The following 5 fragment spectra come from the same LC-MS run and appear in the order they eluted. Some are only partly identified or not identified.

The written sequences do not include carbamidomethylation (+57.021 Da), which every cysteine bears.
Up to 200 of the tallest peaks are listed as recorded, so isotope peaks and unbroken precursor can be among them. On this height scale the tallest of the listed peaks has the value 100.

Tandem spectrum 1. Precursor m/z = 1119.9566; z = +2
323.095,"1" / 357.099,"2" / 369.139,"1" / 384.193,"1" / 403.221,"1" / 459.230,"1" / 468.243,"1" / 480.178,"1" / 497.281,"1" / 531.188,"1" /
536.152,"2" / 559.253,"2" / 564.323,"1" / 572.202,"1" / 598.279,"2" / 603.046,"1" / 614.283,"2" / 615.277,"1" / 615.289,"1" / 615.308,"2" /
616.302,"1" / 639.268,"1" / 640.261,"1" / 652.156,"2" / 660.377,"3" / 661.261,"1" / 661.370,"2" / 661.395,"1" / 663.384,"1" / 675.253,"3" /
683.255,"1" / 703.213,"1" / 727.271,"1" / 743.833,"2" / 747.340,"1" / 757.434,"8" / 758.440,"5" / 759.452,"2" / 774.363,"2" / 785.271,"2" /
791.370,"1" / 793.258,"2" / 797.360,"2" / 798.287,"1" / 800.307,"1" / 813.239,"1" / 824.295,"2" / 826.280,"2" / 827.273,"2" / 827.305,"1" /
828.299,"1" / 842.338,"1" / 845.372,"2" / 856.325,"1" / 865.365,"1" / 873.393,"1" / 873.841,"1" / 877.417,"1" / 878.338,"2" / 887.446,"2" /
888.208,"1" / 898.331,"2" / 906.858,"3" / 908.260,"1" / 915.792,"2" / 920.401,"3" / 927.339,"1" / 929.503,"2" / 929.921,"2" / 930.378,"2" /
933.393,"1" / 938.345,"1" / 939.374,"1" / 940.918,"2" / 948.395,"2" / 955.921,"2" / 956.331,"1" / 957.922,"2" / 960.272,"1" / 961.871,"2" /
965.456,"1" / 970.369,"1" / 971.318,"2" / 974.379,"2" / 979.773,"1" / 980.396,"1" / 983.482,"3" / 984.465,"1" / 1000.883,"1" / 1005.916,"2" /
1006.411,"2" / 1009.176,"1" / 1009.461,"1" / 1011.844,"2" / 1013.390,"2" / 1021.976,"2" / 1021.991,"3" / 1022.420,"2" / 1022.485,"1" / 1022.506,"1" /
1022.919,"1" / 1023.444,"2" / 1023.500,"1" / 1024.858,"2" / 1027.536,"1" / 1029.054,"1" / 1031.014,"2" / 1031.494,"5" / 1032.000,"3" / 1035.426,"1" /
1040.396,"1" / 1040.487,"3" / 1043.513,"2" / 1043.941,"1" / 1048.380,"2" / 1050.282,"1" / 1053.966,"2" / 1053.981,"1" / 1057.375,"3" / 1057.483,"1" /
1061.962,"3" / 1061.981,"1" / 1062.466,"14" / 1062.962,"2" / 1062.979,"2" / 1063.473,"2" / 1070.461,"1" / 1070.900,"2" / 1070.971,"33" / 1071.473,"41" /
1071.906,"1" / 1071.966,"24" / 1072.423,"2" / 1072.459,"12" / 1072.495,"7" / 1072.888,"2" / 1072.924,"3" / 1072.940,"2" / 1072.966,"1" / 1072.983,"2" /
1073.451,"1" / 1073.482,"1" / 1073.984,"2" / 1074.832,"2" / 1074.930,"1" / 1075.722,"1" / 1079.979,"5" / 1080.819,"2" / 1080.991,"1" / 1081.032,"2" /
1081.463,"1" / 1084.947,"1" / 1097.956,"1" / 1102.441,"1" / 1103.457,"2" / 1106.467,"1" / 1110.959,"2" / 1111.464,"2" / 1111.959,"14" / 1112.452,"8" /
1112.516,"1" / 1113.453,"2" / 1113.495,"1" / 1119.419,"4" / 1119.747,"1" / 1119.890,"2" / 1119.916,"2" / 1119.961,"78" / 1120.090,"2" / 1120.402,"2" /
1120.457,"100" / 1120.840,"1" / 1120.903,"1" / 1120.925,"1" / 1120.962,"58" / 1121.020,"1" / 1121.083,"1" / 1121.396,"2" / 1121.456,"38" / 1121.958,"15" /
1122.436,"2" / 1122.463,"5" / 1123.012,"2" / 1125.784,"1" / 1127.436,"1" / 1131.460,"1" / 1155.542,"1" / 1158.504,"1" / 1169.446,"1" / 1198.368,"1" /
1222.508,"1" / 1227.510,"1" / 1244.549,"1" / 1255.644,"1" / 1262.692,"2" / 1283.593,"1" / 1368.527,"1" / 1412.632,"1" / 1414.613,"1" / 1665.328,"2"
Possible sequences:
1. TEARSS[Phospho]DEENGPPSSPDLDR | 55%
2. TEARS[Phospho]SDEENGPPSSPDLDR | 30%
3. T[Phospho]EARSSDEENGPPSSPDLDR | 5%
The fragments leave the site open.
Protein: Proline-rich AKT1 substrate 1 (AKT1S1, Q96B36)
Precursor neutral mass: 2237.899 Da
Peak identities (first sequence): y5 = 615.308; y9 = 983.482; y10 = 1040.487; y12 = 1283.593; y13 = 1412.632; b7 = 827.305; b8 = 956.331; y5-NH3 = 598.279; y9-H2O = 965.456; y10-H2O = 1022.506; y17-H3PO4^2 = 920.401; y18-H3PO4^2 = 955.921; b6-H3PO4 = 614.283; parent-H3PO4^2 = 1070.971; parent-H2O^2 = 1110.959; parent^2 = 1119.961; b6-H3PO4 M+1 = 615.289; parent-H3PO4^2 M+1 = 1071.473; parent-H3PO4^2 M+2 = 1071.966; parent-H3PO4^2 M+3 = 1072.459; parent-H2O^2 M+1 = 1111.464; parent^2 M+1 = 1120.457

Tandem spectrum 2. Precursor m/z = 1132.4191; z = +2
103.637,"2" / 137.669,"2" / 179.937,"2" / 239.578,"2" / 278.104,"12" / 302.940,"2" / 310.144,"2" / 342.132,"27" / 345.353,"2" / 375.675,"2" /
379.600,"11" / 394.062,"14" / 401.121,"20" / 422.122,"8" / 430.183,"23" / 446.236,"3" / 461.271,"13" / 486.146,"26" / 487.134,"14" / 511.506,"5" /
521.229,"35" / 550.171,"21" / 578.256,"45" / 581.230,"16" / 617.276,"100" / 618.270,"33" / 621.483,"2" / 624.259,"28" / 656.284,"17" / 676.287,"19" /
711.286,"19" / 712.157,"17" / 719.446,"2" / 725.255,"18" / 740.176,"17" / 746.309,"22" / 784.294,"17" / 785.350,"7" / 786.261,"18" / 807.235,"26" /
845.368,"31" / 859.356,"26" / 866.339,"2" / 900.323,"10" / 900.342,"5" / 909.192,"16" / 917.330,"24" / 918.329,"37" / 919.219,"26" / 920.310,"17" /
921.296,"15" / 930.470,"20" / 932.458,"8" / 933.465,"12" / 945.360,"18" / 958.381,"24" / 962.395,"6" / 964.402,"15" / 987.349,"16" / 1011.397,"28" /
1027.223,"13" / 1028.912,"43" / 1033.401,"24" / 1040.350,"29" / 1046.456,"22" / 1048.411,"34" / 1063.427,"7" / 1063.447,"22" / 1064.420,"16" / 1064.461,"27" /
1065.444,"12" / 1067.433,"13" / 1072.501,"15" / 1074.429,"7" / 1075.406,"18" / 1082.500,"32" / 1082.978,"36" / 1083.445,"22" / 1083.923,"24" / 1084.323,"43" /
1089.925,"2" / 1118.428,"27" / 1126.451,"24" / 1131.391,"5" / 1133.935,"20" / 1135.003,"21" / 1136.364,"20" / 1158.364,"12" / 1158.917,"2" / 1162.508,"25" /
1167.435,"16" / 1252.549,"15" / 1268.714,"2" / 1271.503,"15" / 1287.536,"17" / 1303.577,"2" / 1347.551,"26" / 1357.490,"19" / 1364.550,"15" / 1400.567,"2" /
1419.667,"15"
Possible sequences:
1. AISEDS[Phospho]GCDSVTDTEPEDEK | 70%
2. AIS[Phospho]EDSGCDSVTDTEPEDEK | 20%
The fragments leave the site open.
Protein: Phosphoinositide 3-kinase adapter protein 1 (PIK3AP1, Q6ZUJ8)
Precursor neutral mass: 2262.824 Da
Peak identities (first sequence): y5 = 617.276; y6 = 746.309; y8 = 962.395; y9 = 1063.447; y10 = 1162.508; y12 = 1364.550; y18^2 = 1040.350; y8-NH3 = 945.360; y12-NH3 = 1347.551; b9-H3PO4 = 917.330; b10-H2O = 1084.323; parent-H3PO4^2 = 1083.445

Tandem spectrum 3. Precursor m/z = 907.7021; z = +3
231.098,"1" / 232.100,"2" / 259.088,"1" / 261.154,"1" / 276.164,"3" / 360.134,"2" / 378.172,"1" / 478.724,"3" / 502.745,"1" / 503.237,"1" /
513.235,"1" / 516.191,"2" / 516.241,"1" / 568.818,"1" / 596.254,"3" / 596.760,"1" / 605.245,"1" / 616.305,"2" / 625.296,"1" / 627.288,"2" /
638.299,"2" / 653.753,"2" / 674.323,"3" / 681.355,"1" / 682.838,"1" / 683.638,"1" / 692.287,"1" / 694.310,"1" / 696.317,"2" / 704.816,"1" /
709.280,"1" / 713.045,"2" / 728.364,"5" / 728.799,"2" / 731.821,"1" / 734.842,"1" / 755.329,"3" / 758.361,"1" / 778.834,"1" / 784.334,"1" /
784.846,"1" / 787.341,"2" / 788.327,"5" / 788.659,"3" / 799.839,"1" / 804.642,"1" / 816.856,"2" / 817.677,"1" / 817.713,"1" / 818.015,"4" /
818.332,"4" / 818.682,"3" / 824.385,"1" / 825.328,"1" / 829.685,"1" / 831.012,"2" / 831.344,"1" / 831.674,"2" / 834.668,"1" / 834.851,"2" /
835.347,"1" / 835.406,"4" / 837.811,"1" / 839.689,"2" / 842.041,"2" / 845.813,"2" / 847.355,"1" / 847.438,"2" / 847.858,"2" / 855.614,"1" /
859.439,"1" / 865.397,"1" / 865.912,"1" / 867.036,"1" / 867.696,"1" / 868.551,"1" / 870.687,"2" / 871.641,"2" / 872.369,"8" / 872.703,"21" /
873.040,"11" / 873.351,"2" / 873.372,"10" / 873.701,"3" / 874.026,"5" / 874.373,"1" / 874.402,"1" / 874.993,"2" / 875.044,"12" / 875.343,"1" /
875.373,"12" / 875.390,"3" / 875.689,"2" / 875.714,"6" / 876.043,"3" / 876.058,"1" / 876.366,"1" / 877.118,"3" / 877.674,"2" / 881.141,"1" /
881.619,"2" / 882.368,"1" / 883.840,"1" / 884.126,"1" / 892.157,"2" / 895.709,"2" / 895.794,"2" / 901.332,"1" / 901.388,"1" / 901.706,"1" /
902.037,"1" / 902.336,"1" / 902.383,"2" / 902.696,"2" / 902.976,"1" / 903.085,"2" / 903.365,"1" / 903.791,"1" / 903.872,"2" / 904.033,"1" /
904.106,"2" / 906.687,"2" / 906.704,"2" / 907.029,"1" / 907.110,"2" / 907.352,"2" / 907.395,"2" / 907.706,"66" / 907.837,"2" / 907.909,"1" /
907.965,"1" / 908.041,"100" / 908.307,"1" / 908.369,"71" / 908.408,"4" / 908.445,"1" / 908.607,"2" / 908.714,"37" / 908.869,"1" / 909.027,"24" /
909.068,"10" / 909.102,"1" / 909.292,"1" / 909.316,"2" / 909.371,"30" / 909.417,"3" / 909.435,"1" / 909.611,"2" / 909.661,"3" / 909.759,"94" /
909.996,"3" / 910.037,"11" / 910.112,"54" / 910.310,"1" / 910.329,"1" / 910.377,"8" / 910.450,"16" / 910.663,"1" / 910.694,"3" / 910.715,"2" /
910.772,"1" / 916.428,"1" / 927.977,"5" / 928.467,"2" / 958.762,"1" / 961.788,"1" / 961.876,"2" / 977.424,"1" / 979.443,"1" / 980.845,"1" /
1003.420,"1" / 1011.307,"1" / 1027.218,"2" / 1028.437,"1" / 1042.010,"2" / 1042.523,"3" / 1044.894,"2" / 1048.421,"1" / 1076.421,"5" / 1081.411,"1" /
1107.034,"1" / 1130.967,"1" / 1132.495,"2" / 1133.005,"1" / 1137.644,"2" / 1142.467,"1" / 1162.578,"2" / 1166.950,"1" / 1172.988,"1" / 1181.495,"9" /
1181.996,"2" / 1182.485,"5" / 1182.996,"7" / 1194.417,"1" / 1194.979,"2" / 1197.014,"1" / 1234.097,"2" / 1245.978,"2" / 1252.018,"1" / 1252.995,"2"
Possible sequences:
1. TEEPLGS[Phospho]PHPSGTVES[Phospho]PGEGPQDTR | 65%
2. TEEPLGSPHPSGT[Phospho]VES[Phospho]PGEGPQDTR | 10%
3. TEEPLGSPHPS[Phospho]GTVES[Phospho]PGEGPQDTR | 10%
4. something unlisted | 15%
The fragments leave the site open.
Protein: Zinc finger protein 446 (ZNF446, Q9NWS9)
Precursor neutral mass: 2720.084 Da
Peak identities (first sequence): y2 = 276.164; y5 = 616.305; y9^2 = 478.724; y14^2 = 755.329; y16^2 = 847.355; y20^2 = 1076.421; y22^2 = 1181.495; y23^3 = 831.012; y24^3 = 874.026; b2 = 231.098; b3 = 360.134; b6 = 627.288; b15^2 = 799.839; y10-H3PO4^2 = 513.235; y22-H3PO4^2 = 1132.495; y22-NH3^2 = 1172.988; y23-H3PO4^2 = 1197.014; b7-H3PO4 = 696.317; b8-H2O = 873.351; parent-H3PO4^3 = 875.044; parent-H2O^3 = 901.706; parent^3 = 907.706; y23^3 M+1 = 831.344; y23^3 M+2 = 831.674; y16^2 M+1 = 847.858; parent-H3PO4^3 M+1 = 875.373; parent-H3PO4^3 M+2 = 875.714; parent-H3PO4^3 M+3 = 876.043; parent-H2O^3 M+1 = 902.037; y22-H3PO4^2 M+1 = 1133.005; y22^2 M+1 = 1181.996

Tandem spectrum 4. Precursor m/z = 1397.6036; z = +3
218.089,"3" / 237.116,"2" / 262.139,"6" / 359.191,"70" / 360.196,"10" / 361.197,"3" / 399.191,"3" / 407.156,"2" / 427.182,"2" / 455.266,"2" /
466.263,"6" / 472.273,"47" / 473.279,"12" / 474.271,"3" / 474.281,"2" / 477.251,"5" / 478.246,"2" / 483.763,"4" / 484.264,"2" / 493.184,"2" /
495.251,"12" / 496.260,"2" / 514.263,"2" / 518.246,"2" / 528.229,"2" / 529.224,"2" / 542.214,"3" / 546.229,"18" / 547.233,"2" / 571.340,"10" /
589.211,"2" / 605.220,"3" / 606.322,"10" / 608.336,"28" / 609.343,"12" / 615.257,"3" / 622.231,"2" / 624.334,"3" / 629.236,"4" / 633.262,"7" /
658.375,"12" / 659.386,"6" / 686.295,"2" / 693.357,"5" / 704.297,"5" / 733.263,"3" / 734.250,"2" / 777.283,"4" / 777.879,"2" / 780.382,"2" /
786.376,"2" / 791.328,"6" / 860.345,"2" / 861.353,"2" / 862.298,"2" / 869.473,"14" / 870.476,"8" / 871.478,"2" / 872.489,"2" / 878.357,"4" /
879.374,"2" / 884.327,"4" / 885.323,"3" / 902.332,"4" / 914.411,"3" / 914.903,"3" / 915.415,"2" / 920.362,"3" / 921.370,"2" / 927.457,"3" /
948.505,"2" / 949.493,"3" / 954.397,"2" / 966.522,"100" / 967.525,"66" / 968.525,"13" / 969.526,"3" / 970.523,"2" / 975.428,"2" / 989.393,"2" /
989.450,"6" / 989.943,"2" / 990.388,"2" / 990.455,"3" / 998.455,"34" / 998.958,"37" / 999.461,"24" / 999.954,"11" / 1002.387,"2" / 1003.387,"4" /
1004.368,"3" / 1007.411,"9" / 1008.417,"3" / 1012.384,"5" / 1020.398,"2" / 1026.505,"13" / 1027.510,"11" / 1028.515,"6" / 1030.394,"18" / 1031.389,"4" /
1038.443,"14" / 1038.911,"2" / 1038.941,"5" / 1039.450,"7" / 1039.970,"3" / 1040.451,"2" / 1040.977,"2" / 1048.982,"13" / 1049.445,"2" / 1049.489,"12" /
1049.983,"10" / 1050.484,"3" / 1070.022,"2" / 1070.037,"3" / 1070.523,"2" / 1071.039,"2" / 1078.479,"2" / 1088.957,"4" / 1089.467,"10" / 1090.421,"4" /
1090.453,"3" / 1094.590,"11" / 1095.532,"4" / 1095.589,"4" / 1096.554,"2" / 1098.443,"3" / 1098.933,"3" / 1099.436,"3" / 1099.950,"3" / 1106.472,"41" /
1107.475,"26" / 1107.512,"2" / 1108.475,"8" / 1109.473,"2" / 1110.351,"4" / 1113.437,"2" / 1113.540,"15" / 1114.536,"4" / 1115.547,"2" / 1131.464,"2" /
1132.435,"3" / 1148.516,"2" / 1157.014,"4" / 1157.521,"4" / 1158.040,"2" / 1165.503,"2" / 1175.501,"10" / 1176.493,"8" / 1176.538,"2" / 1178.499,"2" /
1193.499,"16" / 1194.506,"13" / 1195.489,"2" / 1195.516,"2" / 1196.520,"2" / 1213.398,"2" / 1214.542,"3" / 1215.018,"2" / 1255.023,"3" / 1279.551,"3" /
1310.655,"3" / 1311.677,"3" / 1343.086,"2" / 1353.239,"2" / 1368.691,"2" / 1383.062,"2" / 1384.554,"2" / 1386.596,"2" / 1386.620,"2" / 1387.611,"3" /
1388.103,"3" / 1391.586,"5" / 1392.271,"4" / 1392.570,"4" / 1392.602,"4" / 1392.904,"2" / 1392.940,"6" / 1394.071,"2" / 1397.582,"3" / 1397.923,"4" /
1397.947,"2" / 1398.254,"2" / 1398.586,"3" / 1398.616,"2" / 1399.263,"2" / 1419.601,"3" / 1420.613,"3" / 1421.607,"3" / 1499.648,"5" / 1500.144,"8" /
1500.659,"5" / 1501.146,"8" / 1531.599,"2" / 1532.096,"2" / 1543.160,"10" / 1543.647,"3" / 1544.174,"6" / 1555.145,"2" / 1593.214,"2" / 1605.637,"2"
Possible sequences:
1. APT[Phospho]PVSASSEVSPESQEDSETPAEEDSGSEQPPNSVLPDK | 80%
2. APTPVS[Phospho]ASSEVSPESQEDSETPAEEDSGSEQPPNSVLPDK | 15%
The fragments leave the site open.
Protein: Pleckstrin homology domain-containing family O member 2 (PLEKHO2, Q8TD55)
Precursor neutral mass: 4189.789 Da
Peak identities (first sequence): y2 = 262.139; y3 = 359.191; y4 = 472.273; y5 = 571.340; y6 = 658.375; y8 = 869.473; y9 = 966.522; y9^2 = 483.763; y10 = 1094.590; y12 = 1310.655; y17^2 = 914.411; y19^2 = 998.455; y20^2 = 1048.982; y22^2 = 1157.014; y23^2 = 1214.542; y25^2 = 1343.086; y26^2 = 1386.596; y28^2 = 1499.648; y29^2 = 1543.160; b5 = 546.229; b6 = 633.262; b7 = 704.297; b8 = 791.328; b9 = 878.357; b10 = 1007.411; b11 = 1106.472; b12 = 1193.499; b14 = 1419.601; y9-H2O = 948.505; y9-NH3 = 949.493; y19-H2O^2 = 989.450; y20-H2O^2 = 1039.970; y22-NH3^2 = 1148.516; b6-H2O = 615.257; b7-H3PO4 = 606.322; b7-H2O = 686.295; b8-H3PO4 = 693.357; b9-H3PO4 = 780.382; b9-H2O = 860.345; b10-H2O = 989.393; b12-H3PO4 = 1095.532; b12-H2O = 1175.501; a11 = 1078.479; a12 = 1165.503; parent-H2O^3 = 1391.586; internal PAEE = 427.182; internal PPNSV = 495.251; internal PPNSVL = 608.336; internal PAEEDS = 629.236; y3 M+1 = 360.196; y3 M+2 = 361.197; y4 M+1 = 473.279; y4 M+2 = 474.281; y9^2 M+1 = 484.264; b5 M+1 = 547.233; internal PPNSVL M+1 = 609.343; b9-H2O M+1 = 861.353; y8 M+1 = 870.476; y8 M+2 = 871.478; y8 M+3 = 872.489; y9 M+1 = 967.525; y9 M+2 = 968.525; y9 M+3 = 969.526; y19-H2O^2 M+1 = 989.943; b10-H2O M+1 = 990.388; y19^2 M+1 = 998.958; y19^2 M+2 = 999.461; y19^2 M+3 = 999.954; b10 M+1 = 1008.417; y20^2 M+1 = 1049.489; y20^2 M+2 = 1049.983; y20^2 M+3 = 1050.484; y10 M+1 = 1095.589; b11 M+1 = 1107.475; b11 M+2 = 1108.475; b11 M+3 = 1109.473; y22^2 M+1 = 1157.521; b12 M+1 = 1194.506; b12 M+2 = 1195.516; b12 M+3 = 1196.520; b14 M+1 = 1420.613; b14 M+2 = 1421.607; y28^2 M+1 = 1500.144

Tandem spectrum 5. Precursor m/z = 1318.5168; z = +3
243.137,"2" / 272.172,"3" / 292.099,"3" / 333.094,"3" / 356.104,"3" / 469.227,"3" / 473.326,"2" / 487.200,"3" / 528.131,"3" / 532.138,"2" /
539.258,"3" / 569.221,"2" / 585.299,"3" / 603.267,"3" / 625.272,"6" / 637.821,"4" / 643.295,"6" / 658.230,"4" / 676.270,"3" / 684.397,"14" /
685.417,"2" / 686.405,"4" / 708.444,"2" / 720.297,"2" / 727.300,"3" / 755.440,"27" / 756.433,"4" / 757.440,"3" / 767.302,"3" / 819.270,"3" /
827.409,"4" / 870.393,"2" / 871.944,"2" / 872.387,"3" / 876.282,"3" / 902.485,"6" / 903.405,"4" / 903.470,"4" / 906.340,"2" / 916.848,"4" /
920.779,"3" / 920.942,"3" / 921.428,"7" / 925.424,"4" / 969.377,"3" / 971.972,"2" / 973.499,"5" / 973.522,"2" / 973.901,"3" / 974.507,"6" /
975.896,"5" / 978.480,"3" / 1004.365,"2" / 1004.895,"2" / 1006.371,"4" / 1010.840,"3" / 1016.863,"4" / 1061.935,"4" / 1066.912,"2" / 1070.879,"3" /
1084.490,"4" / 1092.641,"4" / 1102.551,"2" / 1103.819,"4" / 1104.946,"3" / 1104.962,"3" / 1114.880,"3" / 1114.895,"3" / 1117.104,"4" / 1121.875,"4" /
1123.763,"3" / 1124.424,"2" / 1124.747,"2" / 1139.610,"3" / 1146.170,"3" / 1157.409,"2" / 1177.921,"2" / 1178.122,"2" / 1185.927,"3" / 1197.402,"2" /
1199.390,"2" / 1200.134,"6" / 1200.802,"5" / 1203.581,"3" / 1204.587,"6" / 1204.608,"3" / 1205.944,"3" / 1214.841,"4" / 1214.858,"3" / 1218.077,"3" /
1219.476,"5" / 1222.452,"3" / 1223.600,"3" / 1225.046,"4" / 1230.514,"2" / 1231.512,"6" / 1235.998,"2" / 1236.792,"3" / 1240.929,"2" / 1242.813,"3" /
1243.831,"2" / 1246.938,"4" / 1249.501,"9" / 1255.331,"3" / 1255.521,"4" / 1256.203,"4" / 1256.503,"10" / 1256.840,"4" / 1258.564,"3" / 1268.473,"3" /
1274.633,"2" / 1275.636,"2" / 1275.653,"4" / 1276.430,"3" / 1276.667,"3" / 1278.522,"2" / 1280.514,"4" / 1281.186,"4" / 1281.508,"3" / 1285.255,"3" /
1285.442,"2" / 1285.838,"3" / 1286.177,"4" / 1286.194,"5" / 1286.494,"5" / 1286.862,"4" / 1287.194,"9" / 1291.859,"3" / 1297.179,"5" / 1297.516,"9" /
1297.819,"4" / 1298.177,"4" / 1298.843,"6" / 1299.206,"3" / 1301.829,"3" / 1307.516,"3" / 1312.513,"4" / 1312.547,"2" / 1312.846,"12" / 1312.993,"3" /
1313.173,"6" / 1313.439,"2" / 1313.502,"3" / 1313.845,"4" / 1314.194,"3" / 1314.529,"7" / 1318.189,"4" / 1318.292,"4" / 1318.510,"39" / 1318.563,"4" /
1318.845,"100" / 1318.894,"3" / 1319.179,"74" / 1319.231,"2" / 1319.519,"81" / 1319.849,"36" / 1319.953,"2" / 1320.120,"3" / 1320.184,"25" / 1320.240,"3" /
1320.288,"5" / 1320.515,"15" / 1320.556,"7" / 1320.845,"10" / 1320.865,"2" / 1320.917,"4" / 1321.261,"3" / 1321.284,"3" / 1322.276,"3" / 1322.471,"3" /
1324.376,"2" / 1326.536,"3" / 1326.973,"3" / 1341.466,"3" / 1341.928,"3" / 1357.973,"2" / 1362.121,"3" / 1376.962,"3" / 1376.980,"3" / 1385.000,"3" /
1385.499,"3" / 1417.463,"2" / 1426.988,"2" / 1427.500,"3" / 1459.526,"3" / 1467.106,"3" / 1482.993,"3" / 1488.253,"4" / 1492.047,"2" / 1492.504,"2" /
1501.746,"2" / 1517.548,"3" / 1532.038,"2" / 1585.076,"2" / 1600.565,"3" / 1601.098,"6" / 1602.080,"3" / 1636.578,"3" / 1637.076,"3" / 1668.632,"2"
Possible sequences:
1. IDEPSTPYHSM[Oxidation]MGDDEDACS[Phospho]DTEATEAM[Oxidation]APDILAR | 30%
2. IDEPSTPYHSMM[Oxidation]GDDEDACS[Phospho]DTEATEAM[Oxidation]APDILAR | 15%
3. IDEPSTPYHSMM[Oxidation]GDDEDACSDT[Phospho]EATEAM[Oxidation]APDILAR | 15%
4. IDEPSTPYHS[Phospho]MM[Oxidation]GDDEDACSDTEATEAM[Oxidation]APDILAR | 10%
5. something unlisted | 30%
The fragments leave the site open.
Precursor neutral mass: 3952.529 Da
Peak identities (first sequence): y6 = 684.397; y7 = 755.440; y8 = 902.485; y9 = 973.499; y10 = 1102.551; y11 = 1203.581; y12 = 1274.633; y12^2 = 637.821; y17^2 = 973.901; y19^2 = 1066.912; b6 = 643.295; b8 = 903.405; b18^2 = 1004.365; b6-H2O = 625.272; b11-H2O = 1256.503; b24-H3PO4^2 = 1326.973; b25-H2O^2 = 1417.463; b27-H2O^2 = 1517.548; parent-H3PO4^3 = 1285.838; parent-CH4SO^3 = 1297.179; parent-H2O^3 = 1312.513; parent-NH3^3 = 1312.846; parent^3 = 1318.510; y12 M+1 = 1275.636; parent-H3PO4^3 M+1 = 1286.177; parent-CH4SO^3 M+1 = 1297.516; parent-NH3^3 M+1 = 1313.173; parent-NH3^3 M+2 = 1313.502; parent-NH3^3 M+3 = 1313.845; parent^3 M+1 = 1318.845; parent^3 M+2 = 1319.179; parent^3 M+3 = 1319.519

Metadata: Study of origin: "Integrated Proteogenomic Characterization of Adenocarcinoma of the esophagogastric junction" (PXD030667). In terms of species, the sample is from Homo sapiens. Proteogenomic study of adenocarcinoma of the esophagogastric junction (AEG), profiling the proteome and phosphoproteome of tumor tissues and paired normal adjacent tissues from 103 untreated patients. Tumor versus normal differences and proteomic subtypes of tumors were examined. The proteins underwent trypsin digestion. Data acquired on autoflex.